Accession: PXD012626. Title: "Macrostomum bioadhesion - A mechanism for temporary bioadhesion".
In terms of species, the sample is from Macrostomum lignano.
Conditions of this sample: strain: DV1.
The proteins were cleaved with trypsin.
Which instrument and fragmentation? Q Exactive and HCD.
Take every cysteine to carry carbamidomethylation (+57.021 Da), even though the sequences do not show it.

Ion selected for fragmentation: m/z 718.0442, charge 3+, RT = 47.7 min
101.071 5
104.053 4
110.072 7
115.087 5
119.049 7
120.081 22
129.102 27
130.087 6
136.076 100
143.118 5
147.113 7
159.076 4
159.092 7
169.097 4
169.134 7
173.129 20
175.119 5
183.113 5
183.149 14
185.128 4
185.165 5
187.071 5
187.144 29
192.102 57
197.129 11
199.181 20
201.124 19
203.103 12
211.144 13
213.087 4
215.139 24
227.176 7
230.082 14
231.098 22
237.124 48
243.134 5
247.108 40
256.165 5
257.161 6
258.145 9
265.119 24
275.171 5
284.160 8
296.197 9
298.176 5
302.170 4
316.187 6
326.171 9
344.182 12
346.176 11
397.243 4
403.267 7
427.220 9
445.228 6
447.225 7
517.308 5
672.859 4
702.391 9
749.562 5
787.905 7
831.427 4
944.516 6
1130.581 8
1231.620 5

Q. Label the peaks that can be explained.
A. y1 +K at 147.113; y2 +Q at 275.171; y3 +K at 403.267; y4 +N at 517.308; y6 +NA at 702.391; y7 +E at 831.427; y8 +L at 944.516; y10 +GE at 1130.581; y11 +T at 1231.620; y12++ +L at 672.859; y14++ +TE at 787.905; b2 +YT at 265.119; y1-H2O at 129.102; y1-NH3 at 130.087; y2-H2O at 257.161; y2-NH3 at 258.145; b2-H2O at 247.108; b3-H2O at 346.176; b4-H2O at 447.225; a2 at 237.124; TVT-H2O internal at 284.160; TIT-H2O internal at 298.176; TVT internal at 302.170; TIT internal at 316.187; ITE-H2O internal at 326.171; ITE internal at 344.182; TITE internal at 445.228; immonium Q at 101.071; immonium Y at 136.076

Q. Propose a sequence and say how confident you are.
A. YTVTITELTGELENANKQK
Estimated confidence: firm

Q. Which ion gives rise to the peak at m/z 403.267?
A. The peak at m/z 403.267 belongs to y3, i.e. the last 3 residues (KQK), charge 1+.

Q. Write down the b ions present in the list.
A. b2.

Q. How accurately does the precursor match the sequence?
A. The calculated m/z comes out at 718.0426, for an error of +2.2 ppm.